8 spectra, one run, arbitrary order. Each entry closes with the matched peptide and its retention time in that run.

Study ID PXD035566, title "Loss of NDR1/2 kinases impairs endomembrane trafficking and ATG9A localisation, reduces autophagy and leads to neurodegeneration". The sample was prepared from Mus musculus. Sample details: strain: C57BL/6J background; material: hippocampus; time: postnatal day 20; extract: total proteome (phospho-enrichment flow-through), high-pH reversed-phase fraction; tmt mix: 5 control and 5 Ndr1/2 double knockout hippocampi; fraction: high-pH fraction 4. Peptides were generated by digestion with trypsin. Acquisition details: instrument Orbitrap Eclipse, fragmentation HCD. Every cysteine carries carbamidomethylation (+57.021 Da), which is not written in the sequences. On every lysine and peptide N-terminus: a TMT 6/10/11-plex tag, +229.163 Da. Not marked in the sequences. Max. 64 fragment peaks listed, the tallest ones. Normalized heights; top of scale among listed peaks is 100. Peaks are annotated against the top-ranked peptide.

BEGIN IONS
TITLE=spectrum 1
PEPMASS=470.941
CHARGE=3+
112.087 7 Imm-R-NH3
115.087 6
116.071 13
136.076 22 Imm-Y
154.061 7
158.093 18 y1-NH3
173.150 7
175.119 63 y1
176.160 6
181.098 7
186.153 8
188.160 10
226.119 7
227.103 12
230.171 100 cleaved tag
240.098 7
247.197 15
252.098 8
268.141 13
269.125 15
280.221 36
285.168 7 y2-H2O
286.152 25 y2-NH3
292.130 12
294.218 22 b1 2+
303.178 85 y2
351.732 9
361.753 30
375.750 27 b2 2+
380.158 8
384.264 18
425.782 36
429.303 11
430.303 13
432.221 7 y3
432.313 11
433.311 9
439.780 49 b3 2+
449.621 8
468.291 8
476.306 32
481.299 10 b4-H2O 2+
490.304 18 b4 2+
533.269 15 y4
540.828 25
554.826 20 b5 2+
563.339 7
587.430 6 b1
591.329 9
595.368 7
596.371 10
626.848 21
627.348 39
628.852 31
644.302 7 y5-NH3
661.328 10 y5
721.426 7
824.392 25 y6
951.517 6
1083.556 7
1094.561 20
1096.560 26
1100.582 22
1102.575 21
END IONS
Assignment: KYQTEQR
Assignment confidence: confident
Next best: nothing close
RT: 24.7 min

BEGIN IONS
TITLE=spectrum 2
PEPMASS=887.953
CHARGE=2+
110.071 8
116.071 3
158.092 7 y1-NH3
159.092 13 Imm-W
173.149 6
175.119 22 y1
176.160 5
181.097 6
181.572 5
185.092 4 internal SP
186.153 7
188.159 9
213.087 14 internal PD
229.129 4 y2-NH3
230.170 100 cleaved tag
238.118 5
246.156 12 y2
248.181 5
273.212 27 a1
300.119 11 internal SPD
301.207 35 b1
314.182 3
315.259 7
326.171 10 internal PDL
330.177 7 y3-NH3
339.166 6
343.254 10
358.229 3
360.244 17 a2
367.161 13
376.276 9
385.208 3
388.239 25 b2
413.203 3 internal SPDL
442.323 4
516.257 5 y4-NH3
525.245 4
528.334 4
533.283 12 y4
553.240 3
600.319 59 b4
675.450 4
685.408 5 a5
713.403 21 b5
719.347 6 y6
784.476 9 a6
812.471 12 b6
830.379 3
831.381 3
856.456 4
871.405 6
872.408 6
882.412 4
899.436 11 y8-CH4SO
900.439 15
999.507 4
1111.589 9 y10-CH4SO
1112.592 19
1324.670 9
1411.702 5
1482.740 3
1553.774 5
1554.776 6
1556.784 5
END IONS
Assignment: ASPDLVPM[Oxidation]GEWTAR
Assignment confidence: confident
Next best: nothing close
RT: 88.1 min

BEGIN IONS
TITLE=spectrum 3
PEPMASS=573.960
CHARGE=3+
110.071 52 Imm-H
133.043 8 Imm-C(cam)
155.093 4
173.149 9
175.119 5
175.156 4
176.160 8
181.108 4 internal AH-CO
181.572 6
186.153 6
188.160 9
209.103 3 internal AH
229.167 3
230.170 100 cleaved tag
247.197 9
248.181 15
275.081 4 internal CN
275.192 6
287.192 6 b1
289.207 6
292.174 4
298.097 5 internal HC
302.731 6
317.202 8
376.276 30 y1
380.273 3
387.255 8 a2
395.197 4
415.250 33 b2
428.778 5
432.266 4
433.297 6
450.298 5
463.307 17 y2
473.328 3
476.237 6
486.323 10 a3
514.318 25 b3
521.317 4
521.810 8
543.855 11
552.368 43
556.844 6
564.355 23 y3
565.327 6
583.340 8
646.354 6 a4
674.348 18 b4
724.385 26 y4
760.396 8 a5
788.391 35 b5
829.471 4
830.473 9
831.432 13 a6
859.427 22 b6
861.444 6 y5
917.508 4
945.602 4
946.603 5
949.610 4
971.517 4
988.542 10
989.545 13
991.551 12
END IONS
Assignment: GQVCNAHCTSK
Assignment confidence: confident
Next best: nothing close
RT: 24.5 min

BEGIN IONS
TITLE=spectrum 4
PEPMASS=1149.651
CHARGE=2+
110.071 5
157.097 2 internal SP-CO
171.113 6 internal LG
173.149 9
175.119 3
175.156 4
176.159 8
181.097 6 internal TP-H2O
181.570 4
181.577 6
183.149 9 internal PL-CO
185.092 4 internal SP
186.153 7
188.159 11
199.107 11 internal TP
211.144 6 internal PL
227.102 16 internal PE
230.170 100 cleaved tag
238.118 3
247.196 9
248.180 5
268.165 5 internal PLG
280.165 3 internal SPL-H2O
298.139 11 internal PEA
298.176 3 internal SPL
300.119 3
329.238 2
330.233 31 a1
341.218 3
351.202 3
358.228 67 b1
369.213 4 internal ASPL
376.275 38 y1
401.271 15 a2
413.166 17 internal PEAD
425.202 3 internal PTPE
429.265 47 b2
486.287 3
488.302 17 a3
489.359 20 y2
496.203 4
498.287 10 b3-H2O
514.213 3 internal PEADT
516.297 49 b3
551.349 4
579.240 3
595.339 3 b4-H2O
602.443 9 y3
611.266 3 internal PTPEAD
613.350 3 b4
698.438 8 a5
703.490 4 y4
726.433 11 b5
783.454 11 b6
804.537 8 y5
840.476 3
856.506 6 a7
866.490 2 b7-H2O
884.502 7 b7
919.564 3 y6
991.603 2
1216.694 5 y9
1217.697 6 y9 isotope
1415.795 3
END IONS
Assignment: QASPLGTPTPEADTTLLK
Assignment confidence: confident
Next best: nothing close
RT: 101.8 min

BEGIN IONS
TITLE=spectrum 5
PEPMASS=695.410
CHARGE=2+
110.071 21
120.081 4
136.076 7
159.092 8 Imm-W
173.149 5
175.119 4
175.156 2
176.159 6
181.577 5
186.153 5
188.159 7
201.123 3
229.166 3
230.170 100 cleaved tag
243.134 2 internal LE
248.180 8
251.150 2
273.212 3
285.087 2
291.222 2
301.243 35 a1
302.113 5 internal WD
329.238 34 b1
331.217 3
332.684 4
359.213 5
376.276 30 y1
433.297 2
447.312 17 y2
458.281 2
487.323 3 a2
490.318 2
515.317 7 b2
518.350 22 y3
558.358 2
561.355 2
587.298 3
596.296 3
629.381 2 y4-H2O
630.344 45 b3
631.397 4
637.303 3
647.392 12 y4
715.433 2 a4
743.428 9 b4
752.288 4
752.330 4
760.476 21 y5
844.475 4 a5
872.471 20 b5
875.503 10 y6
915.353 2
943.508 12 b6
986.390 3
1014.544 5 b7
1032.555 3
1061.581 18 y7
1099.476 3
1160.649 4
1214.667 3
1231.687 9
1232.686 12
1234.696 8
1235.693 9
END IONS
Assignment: VWDLEAAK
Assignment confidence: confident
Next best: nothing close
RT: 99.0 min

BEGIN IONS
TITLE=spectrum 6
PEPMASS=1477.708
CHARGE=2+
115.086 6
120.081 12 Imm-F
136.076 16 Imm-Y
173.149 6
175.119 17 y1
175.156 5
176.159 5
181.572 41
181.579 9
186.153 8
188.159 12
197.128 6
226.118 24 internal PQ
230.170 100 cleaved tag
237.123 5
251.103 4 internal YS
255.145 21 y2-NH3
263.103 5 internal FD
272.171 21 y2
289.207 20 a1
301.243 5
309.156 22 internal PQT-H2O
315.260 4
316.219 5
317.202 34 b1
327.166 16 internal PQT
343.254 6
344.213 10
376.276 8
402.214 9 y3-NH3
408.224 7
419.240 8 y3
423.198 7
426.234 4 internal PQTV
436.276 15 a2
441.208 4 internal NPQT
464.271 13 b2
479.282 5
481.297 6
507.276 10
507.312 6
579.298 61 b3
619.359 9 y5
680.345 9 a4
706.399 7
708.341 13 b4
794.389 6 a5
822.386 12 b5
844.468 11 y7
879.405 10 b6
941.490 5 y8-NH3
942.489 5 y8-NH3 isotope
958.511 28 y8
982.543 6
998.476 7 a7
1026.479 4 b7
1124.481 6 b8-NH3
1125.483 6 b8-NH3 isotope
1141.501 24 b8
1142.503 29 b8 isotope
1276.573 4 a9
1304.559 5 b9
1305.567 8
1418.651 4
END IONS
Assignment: SFDENGFDYLLTYSDNPQTVFPR
Assignment confidence: confident
Next best: nothing close
RT: 158.7 min

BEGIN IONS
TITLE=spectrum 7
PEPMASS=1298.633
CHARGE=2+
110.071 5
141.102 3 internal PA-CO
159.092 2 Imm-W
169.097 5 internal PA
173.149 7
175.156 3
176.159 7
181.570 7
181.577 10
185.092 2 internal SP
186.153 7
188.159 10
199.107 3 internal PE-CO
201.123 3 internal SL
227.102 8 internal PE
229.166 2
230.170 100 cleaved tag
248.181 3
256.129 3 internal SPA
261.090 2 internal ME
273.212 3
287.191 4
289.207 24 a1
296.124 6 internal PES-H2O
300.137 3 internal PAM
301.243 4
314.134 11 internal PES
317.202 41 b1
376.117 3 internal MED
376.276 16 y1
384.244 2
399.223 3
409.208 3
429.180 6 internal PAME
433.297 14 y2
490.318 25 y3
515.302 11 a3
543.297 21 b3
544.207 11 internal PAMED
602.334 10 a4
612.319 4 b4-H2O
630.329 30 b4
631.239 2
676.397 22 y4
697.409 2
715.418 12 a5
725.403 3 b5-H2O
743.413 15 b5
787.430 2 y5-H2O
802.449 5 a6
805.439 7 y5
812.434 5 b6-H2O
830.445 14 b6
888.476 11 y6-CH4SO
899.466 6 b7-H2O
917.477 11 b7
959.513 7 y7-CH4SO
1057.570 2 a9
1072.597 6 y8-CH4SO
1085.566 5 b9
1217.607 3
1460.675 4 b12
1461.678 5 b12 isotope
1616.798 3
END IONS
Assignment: SPESLSSPAMEDLAM[Oxidation]EWGGK
Assignment confidence: probable
Next best: SPESLSSPAM[Oxidation]EDLAMEWGGK (unlikely)
The peaks do not settle the modification site.
RT: 133.2 min

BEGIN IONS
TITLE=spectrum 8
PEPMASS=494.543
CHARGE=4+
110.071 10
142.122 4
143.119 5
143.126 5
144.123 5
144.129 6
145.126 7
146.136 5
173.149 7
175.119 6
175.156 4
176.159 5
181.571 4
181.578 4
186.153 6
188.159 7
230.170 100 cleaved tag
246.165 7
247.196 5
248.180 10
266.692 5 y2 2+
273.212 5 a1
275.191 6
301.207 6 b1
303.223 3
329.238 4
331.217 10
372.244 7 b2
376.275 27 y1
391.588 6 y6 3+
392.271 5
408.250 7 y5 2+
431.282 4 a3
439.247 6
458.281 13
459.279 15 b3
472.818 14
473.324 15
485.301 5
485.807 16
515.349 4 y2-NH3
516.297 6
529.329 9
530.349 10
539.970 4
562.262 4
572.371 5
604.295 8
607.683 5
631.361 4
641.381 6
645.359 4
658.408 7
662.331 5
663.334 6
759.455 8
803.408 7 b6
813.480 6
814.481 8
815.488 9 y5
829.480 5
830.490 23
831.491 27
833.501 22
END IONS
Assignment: AASQTDKPADRK
Assignment confidence: confident
Next best: nothing close
RT: 26.1 min